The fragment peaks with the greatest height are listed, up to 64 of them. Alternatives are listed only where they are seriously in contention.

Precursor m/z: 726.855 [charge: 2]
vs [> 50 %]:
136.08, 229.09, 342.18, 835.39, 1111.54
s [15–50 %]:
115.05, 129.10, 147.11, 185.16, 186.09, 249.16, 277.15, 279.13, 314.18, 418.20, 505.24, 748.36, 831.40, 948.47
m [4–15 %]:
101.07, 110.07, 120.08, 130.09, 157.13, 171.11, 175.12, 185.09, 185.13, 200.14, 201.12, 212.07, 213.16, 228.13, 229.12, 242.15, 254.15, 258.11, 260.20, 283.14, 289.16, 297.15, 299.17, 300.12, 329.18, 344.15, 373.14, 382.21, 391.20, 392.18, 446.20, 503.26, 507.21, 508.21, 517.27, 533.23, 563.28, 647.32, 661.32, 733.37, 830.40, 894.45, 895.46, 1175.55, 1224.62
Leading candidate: [+43.0058]-ANIYLSSKDEGGR 85%; something else 15%
Molecular formula: C60H97N19O23 | Theoretical neutral mass: 1451.7005 Da | Explained intensity: 66% | Bond coverage: 11 of 12 | Order not shown by the fragments: none
What each peak is: 115.05 (b1) | 136.08 (Y immonium) | 175.12 (y1) | 200.14 (int(NI-28)) | 201.12 (int(LS)) | 212.07 (b2-17) | 228.13 (int(NI)) | 229.09 (b2) | 249.16 (int(IY-28)) | 277.15 (int(IY)) | 289.16 (y3) | 314.18 (a3) | 342.18 (b3) | 391.20 (int(NIY)) | 418.20 (y4) | 505.24 (b4) | 533.23 (y5) | 661.32 (y6) | 748.36 (y7) | 835.39 (y8) | 948.47 (y9) | 1111.54 (y10) | 1224.62 (y11)

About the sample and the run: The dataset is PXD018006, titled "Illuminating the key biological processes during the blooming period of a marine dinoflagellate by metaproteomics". Derived from Prorocentrum donghaiense. Sample details: material: cells (field phytoplankton); setting: coastal sea, dinoflagellate bloom area; extract: tryptic peptides, high-pH reversed-phase fraction. The peptides come from proteins digested with trypsin. Instrument: Q Exactive HF, HCD.